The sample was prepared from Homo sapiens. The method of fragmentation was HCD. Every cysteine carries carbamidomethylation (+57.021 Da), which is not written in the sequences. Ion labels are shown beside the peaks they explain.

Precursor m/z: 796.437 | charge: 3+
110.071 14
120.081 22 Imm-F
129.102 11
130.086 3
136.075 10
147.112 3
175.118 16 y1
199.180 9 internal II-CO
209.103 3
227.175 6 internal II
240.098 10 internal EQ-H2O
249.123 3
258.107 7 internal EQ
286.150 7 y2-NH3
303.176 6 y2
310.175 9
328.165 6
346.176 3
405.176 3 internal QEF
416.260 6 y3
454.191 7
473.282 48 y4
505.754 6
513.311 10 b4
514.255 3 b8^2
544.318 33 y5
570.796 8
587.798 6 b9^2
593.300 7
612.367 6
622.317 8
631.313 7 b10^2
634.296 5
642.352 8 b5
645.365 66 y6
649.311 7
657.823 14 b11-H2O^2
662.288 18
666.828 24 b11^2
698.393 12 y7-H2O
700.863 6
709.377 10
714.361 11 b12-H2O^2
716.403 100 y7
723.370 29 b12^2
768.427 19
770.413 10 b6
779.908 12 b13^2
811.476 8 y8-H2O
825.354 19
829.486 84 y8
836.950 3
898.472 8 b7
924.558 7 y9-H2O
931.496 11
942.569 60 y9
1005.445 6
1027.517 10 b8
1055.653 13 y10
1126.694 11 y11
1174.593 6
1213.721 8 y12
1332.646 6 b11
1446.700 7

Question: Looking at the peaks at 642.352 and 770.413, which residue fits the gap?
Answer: Gap 128.061: glutamine (Q), residue mass 128.059.

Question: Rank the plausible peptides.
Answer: RKLDEQQEFSAIILATAGLQR
Est. probability: 99%

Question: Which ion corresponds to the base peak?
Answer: Identity of m/z 716.403: y7 - the last 7 residues (ATAGLQR), charge 1+.